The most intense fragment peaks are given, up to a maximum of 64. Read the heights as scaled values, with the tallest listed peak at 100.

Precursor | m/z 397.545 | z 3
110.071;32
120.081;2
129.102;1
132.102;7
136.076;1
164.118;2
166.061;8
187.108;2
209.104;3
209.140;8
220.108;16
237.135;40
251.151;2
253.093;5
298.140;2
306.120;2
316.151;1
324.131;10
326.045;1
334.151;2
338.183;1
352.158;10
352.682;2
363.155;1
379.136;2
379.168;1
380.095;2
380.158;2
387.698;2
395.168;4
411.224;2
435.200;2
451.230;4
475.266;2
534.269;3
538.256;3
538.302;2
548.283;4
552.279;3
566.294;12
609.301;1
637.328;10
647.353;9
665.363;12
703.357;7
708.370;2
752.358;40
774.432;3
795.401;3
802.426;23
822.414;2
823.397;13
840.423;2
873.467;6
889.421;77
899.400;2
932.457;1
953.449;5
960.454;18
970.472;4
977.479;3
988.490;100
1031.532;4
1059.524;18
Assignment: VHDVTLHADAI (very strong)
Mods: none | Formula: C52H83N15O17 | Theoretical neutral mass: 1189.6091 Da | Share of listed intensity explained: 54% | Backbone bonds with an ion: 9 of 10 | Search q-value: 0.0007 | Protein match: Elongation factor 2 (EEF2, P13639) | Order not shown by the fragments: V1-H2
Assignments: immonium H (110.071); y1 (132.102); internal-HA (209.104); a2 (209.140); b2 (237.135); internal-LH (251.151); internal-HD (253.093); internal-DVT-18 (298.140); internal-DVT (316.151); internal-HAD (324.131); b3-18 (334.151); b3 (352.158); internal-HADA (395.168); b4 (451.230); b5-18 (534.269); b5 (552.279); b6-18 (647.353); b6 (665.363); a7 (774.432); b7 (802.426); b8 (873.467); b9-18 (970.472); b9 (988.490); a10 (1031.532); b10 (1059.524)

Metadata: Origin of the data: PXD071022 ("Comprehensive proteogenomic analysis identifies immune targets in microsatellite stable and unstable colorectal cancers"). Sample source (organism): Homo sapiens. Protease digestion: not performed. What were the spectra measured on? Orbitrap Ascend.